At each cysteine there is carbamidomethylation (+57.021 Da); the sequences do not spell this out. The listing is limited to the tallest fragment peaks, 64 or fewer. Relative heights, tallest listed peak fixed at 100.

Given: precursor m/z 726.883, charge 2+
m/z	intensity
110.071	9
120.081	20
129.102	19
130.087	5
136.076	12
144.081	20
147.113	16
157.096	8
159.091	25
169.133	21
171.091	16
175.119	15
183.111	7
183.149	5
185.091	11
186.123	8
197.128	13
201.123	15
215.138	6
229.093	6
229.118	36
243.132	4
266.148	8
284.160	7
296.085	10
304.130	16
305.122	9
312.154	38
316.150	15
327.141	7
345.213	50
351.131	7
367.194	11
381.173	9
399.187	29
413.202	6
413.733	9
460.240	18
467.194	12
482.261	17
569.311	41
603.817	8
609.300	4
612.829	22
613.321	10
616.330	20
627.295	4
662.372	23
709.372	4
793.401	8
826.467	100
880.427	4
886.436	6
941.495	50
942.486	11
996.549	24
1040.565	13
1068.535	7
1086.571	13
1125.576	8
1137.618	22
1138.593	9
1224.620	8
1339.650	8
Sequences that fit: {"IDSPVDPIGVDPTK": 0.99}
Calculated monoisotopic mass: 1451.7508 Da; Share of listed intensity explained: 62%; Bonds covered: 9 of 13; Neutral mass: 1451.751 Da; Order not shown by the fragments: I1-D2, P7-I8, G9-V10, P12-T13
Marked peaks: 147.11 is y1+, 345.21 is y3+, 460.24 is y4+, 616.33 is y6+, 826.47 is y8+, 413.73 is y8++, 941.50 is y9+, 1040.57 is y10+, 1137.62 is y11+, 569.31 is y11++, 612.83 is y12++, 229.12 is b2+, 316.15 is b3+, 413.20 is b4+, 627.30 is b6+, 129.10 is y1-H2O+, 130.09 is y1-NH3+, 603.82 is y12-H2O++, 201.12 is a2+, 157.10 is int(GV), 169.13 is int(PV-CO), 185.09 is int(SP), 197.13 is int(PV), 266.15 is int(SPV-H2O), 284.16 is int(SPV), 312.15 is int(PVD), 399.19 is int(DSPV), 482.26 is int(PIGVD)

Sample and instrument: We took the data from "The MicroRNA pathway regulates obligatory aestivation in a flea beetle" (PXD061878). The sample was taken from Psylliodes chrysocephalus. The sample: material: whole body, adult females (pool of 4). The digest was prepared with trypsin. Peptides were fragmented with HCD and the spectra were recorded on Q Exactive.